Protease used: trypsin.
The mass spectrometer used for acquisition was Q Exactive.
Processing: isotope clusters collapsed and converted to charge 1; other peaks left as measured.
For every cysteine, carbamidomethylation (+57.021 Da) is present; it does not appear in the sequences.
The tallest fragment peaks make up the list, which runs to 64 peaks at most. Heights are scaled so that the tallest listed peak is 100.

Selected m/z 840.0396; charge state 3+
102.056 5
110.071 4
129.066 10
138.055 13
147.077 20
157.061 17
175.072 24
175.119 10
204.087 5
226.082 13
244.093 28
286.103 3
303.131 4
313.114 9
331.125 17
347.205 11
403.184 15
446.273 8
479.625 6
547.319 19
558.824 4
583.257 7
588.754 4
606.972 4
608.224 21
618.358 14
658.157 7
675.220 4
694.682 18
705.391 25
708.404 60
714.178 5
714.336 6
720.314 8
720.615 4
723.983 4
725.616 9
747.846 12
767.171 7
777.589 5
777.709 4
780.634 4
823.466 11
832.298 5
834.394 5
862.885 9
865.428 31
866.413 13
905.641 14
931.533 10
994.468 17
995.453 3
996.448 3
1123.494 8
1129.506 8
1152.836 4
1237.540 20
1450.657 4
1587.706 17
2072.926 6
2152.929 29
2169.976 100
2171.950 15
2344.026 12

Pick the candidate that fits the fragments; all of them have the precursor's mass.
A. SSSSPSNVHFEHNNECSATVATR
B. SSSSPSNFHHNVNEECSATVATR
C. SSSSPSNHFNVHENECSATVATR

It is B, SSSSPSNFHHNVNEECSATVATR. The b and y ions that match come to 12 for A, 17 for B and 14 for C.

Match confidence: high
Fragment matches: 175.119 -> y1, 347.205 -> y3, 446.273 -> y4, 547.319 -> y5, 618.358 -> y6, 705.391 -> y7, 865.428 -> y8, 994.468 -> y9, 1123.494 -> y10, 1237.540 -> y11, 1450.657 -> y13, 1587.706 -> y14, 862.885 -> y15++, 2072.926 -> y18, 2169.976 -> y19, 175.072 -> b2, 2344.026 -> b22, 2152.929 -> y19-NH3, 157.061 -> b2-H2O, 244.093 -> b3-H2O, 331.125 -> b4-H2O, 147.077 -> a2, 102.056 -> Imm-E, 110.071 -> Imm-H